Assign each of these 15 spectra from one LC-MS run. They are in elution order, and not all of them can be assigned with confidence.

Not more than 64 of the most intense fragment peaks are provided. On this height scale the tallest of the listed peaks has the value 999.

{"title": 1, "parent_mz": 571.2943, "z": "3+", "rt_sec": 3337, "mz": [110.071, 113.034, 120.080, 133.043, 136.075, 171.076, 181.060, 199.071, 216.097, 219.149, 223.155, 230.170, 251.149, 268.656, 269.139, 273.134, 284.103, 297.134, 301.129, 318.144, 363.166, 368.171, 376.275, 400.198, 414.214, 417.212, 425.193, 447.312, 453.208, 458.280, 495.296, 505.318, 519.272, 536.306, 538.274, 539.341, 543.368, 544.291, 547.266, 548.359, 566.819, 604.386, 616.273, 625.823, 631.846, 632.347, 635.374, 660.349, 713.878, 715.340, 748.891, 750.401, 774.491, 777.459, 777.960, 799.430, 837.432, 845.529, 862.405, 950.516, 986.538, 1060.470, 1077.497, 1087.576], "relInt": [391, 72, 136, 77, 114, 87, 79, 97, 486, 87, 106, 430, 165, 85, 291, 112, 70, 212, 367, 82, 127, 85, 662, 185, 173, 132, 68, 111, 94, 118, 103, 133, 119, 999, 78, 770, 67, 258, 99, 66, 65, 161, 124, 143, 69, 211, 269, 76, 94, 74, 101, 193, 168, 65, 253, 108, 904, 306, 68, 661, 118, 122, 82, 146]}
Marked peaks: 376.275 y1 | 536.306 y2 | 268.656 y2++ | 635.374 y3 | 750.401 y4 | 837.432 y5 | 950.516 y6 | 1087.576 y7 | 544.291 y7++ | 625.823 y8++ | 748.891 y10++ | 216.097 b2 | 363.166 b3 | 1077.497 b9 | 199.071 b2-NH3 | 1060.470 b9-NH3 | 223.155 int(HL-CO) | 251.149 int(HL) | 273.134 int(YH-CO) | 301.129 int(YH) | 400.198 int(VYH) | 414.214 int(YHL) | 453.208 int(HLSD) | 547.266 int(FVYH) | 110.071 imm H | 120.080 imm F | 133.043 imm C(cam) | 136.075 imm Y | 230.170 tag ion
Assignment: TNFVYHLSDVC[Carbamidomethyl]K[TMT6plex], 99%
Modified residues: carbamidomethylation on C11 and a TMT 6/10/11-plex tag on K12
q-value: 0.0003
Neutral mass: 1710.861 Da

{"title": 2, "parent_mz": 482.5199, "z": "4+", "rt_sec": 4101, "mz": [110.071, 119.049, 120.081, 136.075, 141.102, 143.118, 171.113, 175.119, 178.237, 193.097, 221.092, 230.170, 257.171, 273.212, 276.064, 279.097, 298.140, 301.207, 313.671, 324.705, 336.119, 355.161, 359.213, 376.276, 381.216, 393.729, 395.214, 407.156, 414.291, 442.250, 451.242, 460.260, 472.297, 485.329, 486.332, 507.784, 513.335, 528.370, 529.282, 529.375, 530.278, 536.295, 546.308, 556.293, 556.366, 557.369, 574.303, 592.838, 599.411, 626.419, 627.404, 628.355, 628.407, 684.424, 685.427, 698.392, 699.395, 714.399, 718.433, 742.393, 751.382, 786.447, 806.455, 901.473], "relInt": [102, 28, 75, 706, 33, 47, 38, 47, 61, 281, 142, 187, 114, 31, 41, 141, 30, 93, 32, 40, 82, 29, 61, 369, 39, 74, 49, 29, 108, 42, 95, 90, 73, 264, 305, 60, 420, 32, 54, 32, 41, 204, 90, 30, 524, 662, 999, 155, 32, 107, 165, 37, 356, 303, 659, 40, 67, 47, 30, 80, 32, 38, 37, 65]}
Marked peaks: 376.276 y1 | 513.335 y2 | 257.171 y2++ | 626.419 y3 | 786.447 y4 | 393.729 y4++ | 901.473 y5 | 451.242 y5++ | 507.784 y6++ | 536.295 y7++ | 592.838 y8++ | 628.355 y9++ | 359.213 b1 | 460.260 b2 | 574.303 b3 | 742.393 b5 | 442.250 b2-H2O | 556.293 b3-H2O | 546.308 a3 | 714.399 a5 | 110.071 imm H | 230.170 tag ion
Assignment: [TMT6plex]-ETNPALGIDC[Carbamidomethyl]LHK[TMT6plex] via the M+1 peak, 99%
Modified residues: a TMT 6/10/11-plex tag on the N-terminus, carbamidomethylation on C10 and a TMT 6/10/11-plex tag on K13
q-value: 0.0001
Neutral mass: 1926.050 Da (M+1 peak)

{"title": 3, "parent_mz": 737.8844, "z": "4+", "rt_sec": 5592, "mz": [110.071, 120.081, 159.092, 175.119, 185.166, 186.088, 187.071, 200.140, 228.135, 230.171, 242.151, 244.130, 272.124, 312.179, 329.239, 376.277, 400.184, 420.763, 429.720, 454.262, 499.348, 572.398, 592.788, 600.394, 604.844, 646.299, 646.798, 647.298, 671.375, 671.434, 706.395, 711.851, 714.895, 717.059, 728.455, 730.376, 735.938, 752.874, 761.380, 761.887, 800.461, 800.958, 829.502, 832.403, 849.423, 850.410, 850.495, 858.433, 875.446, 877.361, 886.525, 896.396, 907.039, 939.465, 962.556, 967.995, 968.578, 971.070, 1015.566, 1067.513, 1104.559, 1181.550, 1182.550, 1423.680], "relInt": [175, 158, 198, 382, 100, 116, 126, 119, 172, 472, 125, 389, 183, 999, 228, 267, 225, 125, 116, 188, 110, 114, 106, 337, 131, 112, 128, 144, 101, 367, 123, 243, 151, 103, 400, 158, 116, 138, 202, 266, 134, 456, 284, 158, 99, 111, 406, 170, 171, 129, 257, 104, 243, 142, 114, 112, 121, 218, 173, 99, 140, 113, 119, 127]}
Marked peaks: 175.119 y1 | 312.179 y2 | 1067.513 y9 | 1181.550 y10 | 711.851 y12++ | 761.380 y13++ | 329.239 b1 | 499.348 b3 | 600.394 b4 | 671.434 b5 | 728.455 b6 | 829.502 b7 | 886.525 b8 | 1015.566 b9 | 646.299 y11-H2O++ | 646.798 y11-NH3++ | 752.874 y13-NH3++ | 572.398 a4 | 110.071 imm H | 120.081 imm F | 230.171 tag ion | 647.298 y11-NH3++ isotope | 761.887 y13++ isotope | 1182.550 y10 isotope
Assignment: [TMT6plex]-VLGTAGTGEGQNIVLQNGAHEVFN[Deamidated]HR, 85% / [TMT6plex]-VLGTAGTGEGQNIVLQN[Deamidated]GAHEVFNHR, 10%
The peaks do not settle the modification site.
Modified residues: a TMT 6/10/11-plex tag on the N-terminus and deamidation on N24
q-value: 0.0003
Neutral mass: 2947.508 Da

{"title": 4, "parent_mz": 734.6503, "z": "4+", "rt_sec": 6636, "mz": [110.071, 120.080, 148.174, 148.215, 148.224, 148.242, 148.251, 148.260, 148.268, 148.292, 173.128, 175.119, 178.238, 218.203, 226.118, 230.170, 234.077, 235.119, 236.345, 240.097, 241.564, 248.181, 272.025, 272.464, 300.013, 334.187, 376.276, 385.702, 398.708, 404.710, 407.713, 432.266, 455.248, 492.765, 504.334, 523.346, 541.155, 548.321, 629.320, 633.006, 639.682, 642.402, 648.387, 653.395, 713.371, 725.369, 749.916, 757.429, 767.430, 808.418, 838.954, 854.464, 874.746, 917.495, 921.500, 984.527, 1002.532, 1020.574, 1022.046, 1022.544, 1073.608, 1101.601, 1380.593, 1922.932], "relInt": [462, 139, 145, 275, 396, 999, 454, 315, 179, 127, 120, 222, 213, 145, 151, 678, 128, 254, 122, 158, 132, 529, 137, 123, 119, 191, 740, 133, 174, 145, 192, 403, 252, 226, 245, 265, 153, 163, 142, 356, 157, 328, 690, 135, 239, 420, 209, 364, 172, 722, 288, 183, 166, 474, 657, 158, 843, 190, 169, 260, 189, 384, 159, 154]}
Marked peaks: 376.276 y1 | 504.334 y2 | 648.387 y4 | 808.418 y5 | 404.710 y5++ | 921.500 y6 | 1020.574 y7 | 917.495 y14++ | 432.266 b2 | 642.402 b4 | 757.429 b5 | 1002.532 b8 | 1101.601 b9 | 838.954 b14++ | 984.527 b8-H2O | 1073.608 a9 | 334.187 int(VPH) | 713.371 int(PHVLEH) | 110.071 imm H | 230.170 tag ion
Assignment: [TMT6plex]-TTPLDSTGVPHVLEHTVLC[Carbamidomethyl]GSQK[TMT6plex] via the M+1 peak, 99%
Modified residues: a TMT 6/10/11-plex tag on the N-terminus, carbamidomethylation on C19 and a TMT 6/10/11-plex tag on K23
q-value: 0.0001
Neutral mass: 2934.572 Da (M+1 peak)

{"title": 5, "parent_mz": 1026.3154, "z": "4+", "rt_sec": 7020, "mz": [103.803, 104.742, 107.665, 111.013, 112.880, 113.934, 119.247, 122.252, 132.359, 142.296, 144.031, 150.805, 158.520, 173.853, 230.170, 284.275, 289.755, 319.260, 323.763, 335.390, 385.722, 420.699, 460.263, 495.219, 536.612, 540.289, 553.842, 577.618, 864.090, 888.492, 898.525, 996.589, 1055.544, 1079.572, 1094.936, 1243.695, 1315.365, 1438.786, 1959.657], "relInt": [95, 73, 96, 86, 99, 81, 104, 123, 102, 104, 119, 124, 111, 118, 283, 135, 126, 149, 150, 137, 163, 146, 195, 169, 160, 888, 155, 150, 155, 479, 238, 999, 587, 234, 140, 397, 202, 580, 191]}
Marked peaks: 1438.786 y14 | 898.525 y15++ | 996.589 y17++ | 1243.695 y23++ | 460.263 b2 | 385.722 b5++ | 1079.572 b8 | 540.289 b8++ | 1055.544 b20++ | 888.492 b23+++ | 495.219 int(PGPAGD) | 230.170 tag ion
Assignment: [TMT6plex]-ETPGRPPDPTGAPLPGPAGDPVK[TMT6plex]PTSLEAPSAPLLSR via the M+1 peak, 60% / another sequence or form, 40%
Neutral mass: 4101.232 Da (M+1 peak)

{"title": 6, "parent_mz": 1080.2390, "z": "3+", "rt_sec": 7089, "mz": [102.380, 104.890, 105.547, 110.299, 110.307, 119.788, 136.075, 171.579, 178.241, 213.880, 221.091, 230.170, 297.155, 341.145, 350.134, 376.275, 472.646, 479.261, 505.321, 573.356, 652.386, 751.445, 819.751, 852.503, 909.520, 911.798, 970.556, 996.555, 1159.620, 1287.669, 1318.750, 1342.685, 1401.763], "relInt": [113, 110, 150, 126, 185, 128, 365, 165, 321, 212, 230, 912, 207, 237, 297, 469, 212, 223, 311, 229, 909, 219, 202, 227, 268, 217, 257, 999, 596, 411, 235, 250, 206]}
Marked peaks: 376.275 y1 | 505.321 y2 | 652.386 y3 | 852.503 y5 | 909.520 y6 | 996.555 y7 | 1159.620 y8 | 1287.669 y9 | 221.091 b2 | 350.134 b3 | 1342.685 b11 | 297.155 int(PAQ) | 573.356 int(GTGK[TMT6plex]) | 136.075 imm Y | 230.170 tag ion
Assignment: YGEATFTGTGK[TMT6plex]PAQVTIQYSGTVFEK[TMT6plex], 90%
Modified residues: a TMT 6/10/11-plex tag on K11 and a TMT 6/10/11-plex tag on K26
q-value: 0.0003
Neutral mass: 3237.695 Da

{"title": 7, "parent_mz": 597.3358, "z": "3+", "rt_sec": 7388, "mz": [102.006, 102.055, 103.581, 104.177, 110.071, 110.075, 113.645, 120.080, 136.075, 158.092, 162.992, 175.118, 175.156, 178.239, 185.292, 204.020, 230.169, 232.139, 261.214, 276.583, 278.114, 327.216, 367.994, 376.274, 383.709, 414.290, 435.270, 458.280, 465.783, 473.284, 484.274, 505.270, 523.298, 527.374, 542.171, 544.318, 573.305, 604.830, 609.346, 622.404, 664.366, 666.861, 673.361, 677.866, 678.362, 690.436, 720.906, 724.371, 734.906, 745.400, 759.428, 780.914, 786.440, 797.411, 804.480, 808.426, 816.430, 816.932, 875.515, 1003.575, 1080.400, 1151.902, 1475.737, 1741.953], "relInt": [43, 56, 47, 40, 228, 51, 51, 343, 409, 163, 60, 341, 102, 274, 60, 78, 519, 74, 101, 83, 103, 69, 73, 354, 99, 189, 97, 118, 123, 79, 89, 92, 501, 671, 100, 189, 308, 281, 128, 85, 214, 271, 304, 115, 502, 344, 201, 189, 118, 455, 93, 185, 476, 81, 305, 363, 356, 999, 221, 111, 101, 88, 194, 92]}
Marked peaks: 175.118 y1 | 435.270 y3 | 745.400 y5 | 609.346 y7++ | 666.861 y8++ | 724.371 y9++ | 458.280 b2 | 573.305 b3 | 465.783 b4++ | 523.298 b5++ | 604.830 b6++ | 678.362 b7++ | 734.906 b8++ | 158.092 y1-NH3 | 120.080 imm F | 136.075 imm Y | 230.169 tag ion
Assignment: [TMT6plex]-LDDK[TMT6plex]DYFLFR, 99%
Modified residues: a TMT 6/10/11-plex tag on the N-terminus and a TMT 6/10/11-plex tag on K4
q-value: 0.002
Neutral mass: 1788.986 Da

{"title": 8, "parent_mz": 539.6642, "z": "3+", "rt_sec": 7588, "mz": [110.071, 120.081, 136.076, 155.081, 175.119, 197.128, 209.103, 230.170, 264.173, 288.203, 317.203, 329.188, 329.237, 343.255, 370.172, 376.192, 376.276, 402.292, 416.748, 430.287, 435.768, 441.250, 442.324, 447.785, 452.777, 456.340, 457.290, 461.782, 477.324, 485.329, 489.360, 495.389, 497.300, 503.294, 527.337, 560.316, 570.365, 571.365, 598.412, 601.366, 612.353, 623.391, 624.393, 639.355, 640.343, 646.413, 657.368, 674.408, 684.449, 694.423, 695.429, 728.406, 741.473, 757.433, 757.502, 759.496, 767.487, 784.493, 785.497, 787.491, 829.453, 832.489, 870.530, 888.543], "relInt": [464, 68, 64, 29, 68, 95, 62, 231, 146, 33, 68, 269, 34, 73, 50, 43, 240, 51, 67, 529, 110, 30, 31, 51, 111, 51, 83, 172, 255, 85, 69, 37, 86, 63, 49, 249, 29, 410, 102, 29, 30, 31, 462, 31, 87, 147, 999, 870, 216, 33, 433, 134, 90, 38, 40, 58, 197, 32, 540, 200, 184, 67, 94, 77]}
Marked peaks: 376.276 y1 | 477.324 y2 | 624.393 y3 | 695.429 y4 | 832.489 y5 | 416.748 y5++ | 343.255 b1 | 456.340 b2 | 571.365 b3 | 684.449 b4 | 785.497 b5 | 461.782 b6++ | 497.300 b7++ | 767.487 b5-H2O | 452.777 b6-H2O++ | 612.353 b9-H2O++ | 757.502 a5 | 110.071 imm H | 120.081 imm F | 230.170 tag ion
Assignment: [TMT6plex]-LLDITHAFTK[TMT6plex], 99%
Modified residues: a TMT 6/10/11-plex tag on the N-terminus and a TMT 6/10/11-plex tag on K10
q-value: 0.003
Neutral mass: 1615.971 Da

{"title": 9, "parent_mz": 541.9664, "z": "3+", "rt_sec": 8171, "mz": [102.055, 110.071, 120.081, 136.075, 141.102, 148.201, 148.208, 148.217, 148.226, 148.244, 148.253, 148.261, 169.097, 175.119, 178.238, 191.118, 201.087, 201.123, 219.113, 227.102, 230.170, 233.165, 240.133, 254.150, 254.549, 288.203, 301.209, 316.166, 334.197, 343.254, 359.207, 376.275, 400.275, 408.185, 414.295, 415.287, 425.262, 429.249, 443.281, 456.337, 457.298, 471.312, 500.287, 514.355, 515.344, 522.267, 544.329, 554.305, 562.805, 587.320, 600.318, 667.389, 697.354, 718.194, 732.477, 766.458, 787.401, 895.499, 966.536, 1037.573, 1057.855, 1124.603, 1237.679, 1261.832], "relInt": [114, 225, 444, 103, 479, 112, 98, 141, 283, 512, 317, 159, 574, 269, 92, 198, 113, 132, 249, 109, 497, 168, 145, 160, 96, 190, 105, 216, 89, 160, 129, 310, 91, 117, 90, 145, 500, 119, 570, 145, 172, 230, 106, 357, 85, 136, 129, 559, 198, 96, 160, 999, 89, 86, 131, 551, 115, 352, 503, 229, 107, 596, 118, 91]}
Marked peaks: 175.119 y1 | 288.203 y2 | 425.262 y3 | 554.305 y4 | 667.389 y5 | 334.197 y5++ | 766.458 y6 | 895.499 y7 | 966.536 y8 | 1037.573 y9 | 1124.603 y10 | 562.805 y10++ | 1237.679 y11 | 169.097 b2 | 240.133 b3 | 500.287 b5 | 587.320 b6 | 141.102 a2 | 191.118 int(AF-CO) | 201.087 int(AE) | 201.123 int(LS) | 219.113 int(AF) | 316.166 int(PAF) | 429.249 int(PAFL) | 102.055 imm E | 110.071 imm H | 120.081 imm F
Assignment: APAFLSAAEVLEHLR, 99%
Modified residues: none
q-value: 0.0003
Neutral mass: 1622.877 Da

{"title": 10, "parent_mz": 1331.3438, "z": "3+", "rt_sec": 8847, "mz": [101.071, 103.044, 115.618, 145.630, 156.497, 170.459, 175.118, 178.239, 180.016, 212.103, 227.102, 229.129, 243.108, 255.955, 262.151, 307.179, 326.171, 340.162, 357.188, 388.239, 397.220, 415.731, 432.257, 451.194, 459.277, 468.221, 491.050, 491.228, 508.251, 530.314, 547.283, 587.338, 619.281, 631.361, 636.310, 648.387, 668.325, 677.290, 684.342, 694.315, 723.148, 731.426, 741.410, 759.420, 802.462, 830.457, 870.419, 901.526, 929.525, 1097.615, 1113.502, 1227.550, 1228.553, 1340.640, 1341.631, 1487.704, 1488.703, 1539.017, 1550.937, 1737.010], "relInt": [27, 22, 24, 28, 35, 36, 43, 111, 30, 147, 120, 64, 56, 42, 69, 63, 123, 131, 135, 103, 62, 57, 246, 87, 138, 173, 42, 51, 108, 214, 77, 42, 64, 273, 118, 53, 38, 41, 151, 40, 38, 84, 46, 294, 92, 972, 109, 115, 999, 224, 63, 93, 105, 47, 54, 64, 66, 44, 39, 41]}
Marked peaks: 175.118 y1 | 262.151 y2 | 432.257 y4 | 547.283 y5 | 684.342 y6 | 870.419 y7 | 1113.502 y9 | 1227.550 y10 | 1340.640 y11 | 1487.704 y12 | 388.239 b2 | 459.277 b3 | 530.314 b4 | 631.361 b5 | 759.420 b6 | 830.457 b7 | 929.525 b8 | 1097.615 b10 | 491.228 y8-H2O++ | 741.410 b6-H2O | 731.426 a6 | 802.462 a7 | 901.526 a8 | 212.103 int(PN) | 227.102 int(PE) | 243.108 int(NQ) | 326.171 int(PEV) | 340.162 int(PNQ) | 468.221 int(PNQQ) | 508.251 int(PAPNQ) | 636.310 int(PAPNQQ) | 694.315 int(PNQQPE) | 101.071 imm Q | 1228.553 y10 isotope | 1488.703 y12 isotope
Assignment: [TMT6plex]-SAAATQAVPAPNQQPEVLFNQIFINNEWHDAVSR, 99%
Modified residues: a TMT 6/10/11-plex tag on the N-terminus
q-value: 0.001
Neutral mass: 3991.010 Da

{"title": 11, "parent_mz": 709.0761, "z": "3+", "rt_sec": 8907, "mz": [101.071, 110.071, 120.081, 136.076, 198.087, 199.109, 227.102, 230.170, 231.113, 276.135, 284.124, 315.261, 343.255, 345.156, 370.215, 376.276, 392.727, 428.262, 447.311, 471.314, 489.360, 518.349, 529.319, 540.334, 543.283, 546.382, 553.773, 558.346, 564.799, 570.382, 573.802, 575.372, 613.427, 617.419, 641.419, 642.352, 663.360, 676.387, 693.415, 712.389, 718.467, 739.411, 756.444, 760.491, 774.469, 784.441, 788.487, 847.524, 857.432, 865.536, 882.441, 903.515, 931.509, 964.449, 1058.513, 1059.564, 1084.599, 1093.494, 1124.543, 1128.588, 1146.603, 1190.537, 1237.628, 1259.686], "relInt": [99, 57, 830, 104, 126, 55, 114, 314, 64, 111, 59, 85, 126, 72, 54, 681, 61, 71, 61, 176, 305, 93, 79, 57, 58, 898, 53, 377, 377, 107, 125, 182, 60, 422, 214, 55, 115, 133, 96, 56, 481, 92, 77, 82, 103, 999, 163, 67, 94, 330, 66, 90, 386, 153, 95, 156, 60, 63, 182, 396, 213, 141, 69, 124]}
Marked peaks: 376.276 y1 | 489.360 y2 | 546.382 y3 | 617.419 y4 | 718.467 y5 | 865.536 y6 | 343.255 b1 | 471.314 b2 | 558.346 b3 | 784.441 b5 | 931.509 b6 | 1059.564 b7 | 1146.603 b8 | 1259.686 b9 | 847.524 y6-H2O | 540.334 b3-H2O | 1128.588 b8-H2O | 315.261 a1 | 756.444 a5 | 903.515 a6 | 199.109 int(PE-CO) | 227.102 int(PE) | 276.135 int(FQ) | 101.071 imm Q | 120.081 imm F | 230.170 tag ion
Assignment: [TMT6plex]-LQSPEFQSLFTAGLK[TMT6plex] via the M+1 peak, 99%
Modified residues: a TMT 6/10/11-plex tag on the N-terminus and a TMT 6/10/11-plex tag on K15
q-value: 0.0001
Neutral mass: 2124.206 Da (M+1 peak)

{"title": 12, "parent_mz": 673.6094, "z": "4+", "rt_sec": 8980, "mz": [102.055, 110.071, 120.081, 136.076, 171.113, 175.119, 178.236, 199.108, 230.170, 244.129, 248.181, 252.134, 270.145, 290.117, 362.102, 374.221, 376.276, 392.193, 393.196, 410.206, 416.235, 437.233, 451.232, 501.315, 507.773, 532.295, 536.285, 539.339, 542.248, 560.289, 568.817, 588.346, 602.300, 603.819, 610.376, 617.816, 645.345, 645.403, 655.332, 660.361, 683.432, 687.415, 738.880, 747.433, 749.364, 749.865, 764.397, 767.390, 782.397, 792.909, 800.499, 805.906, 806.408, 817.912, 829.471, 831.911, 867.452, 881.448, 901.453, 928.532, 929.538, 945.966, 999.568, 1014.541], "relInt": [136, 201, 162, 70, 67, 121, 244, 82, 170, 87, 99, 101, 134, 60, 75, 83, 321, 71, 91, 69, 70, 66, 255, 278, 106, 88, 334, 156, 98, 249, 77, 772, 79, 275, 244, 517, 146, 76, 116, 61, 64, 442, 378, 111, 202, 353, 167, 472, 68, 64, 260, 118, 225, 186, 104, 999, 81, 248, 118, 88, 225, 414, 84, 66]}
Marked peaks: 175.119 y1 | 501.315 y5 | 588.346 y6 | 687.415 y7 | 800.499 y8 | 929.538 y9 | 764.397 b5 | 901.453 b6 | 451.232 b6++ | 1014.541 b7 | 507.773 b7++ | 536.285 b8++ | 617.816 b9++ | 738.880 b11++ | 767.390 b12++ | 831.911 b13++ | 881.448 b14++ | 945.966 b15++ | 171.113 int(LG) | 244.129 int(VSG) | 102.055 imm E | 110.071 imm H | 120.081 imm F | 136.076 imm Y | 230.170 tag ion
Assignment: [TMT6plex]-AVC[Carbamidomethyl]GFHLGYLEGEVELVSGVVAR via the M+1 peak, 99%
Modified residues: a TMT 6/10/11-plex tag on the N-terminus and carbamidomethylation on C3
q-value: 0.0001
Neutral mass: 2690.408 Da (M+1 peak)

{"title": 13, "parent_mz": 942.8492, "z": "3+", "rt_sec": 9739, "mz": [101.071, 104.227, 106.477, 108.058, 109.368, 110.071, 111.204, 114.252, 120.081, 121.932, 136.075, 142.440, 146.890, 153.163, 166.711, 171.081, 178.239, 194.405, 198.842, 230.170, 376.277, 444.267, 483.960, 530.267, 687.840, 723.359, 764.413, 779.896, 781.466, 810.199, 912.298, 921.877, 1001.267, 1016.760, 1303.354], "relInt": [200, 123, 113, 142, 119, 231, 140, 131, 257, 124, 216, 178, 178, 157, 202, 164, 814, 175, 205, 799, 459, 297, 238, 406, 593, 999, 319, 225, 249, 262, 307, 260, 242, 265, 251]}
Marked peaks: 376.277 y1 | 781.466 y4 | 444.267 b2 | 530.267 b7++ | 687.840 b10++ | 723.359 b11++ | 779.896 b12++ | 101.071 imm Q | 110.071 imm H | 120.081 imm F | 136.075 imm Y | 230.170 tag ion
Assignment: [TMT6plex]-VN[Deamidated]HLYSDLSDALVIFQLYEK[TMT6plex], 85% / another sequence or form, 15%
Modified residues: a TMT 6/10/11-plex tag on the N-terminus, deamidation on N2 and a TMT 6/10/11-plex tag on K20
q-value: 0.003
Neutral mass: 2825.526 Da

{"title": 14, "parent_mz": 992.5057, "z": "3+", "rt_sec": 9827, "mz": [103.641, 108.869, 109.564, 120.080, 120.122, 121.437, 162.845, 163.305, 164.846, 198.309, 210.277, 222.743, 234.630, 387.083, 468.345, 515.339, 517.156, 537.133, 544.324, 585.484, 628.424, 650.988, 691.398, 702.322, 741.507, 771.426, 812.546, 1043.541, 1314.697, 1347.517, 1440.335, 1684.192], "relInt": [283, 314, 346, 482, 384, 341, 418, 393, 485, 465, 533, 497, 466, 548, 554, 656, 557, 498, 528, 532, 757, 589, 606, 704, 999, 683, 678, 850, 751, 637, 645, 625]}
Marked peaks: 702.322 y5 | 515.339 b3 | 628.424 b4 | 741.507 b5 | 812.546 b6 | 120.080 imm F
Assignment: [TMT6plex]-TLALLAFDNPEESPFGDLLHMMQR via the M+1 peak, 60% / another sequence or form, 40%
Neutral mass: 2974.495 Da (M+1 peak)

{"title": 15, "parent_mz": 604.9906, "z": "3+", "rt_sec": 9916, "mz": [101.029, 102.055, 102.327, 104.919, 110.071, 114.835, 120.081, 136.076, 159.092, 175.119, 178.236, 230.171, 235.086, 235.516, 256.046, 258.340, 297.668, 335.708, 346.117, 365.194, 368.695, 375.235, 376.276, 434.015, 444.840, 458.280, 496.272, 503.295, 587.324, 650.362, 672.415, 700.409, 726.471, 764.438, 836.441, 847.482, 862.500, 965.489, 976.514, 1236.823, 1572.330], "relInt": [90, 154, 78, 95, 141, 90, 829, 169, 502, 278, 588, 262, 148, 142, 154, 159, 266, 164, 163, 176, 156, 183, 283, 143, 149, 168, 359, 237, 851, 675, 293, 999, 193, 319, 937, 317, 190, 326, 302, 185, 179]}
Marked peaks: 175.119 y1 | 375.235 y3 | 503.295 y4 | 650.362 y5 | 836.441 y6 | 965.489 y7 | 458.280 b2 | 587.324 b3 | 700.409 b4 | 847.482 b5 | 976.514 b6 | 672.415 a4 | 102.055 imm E | 120.081 imm F | 159.092 imm W | 230.171 tag ion
Assignment: [TMT6plex]-VEELFEWFQSIR via the M+1 peak, 99%
Modified residues: a TMT 6/10/11-plex tag on the N-terminus
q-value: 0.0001
Neutral mass: 1811.950 Da (M+1 peak)

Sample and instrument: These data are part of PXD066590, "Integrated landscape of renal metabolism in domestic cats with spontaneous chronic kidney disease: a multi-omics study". In terms of species, the sample is from Felis catus. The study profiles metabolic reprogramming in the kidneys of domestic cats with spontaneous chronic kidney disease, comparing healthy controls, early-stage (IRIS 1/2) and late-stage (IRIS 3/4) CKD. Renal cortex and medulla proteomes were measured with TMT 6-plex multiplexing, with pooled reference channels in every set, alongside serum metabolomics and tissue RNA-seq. The sample: material: kidney medulla. The protease here was trypsin. Tandem mass spectra were obtained on Orbitrap Fusion Lumos.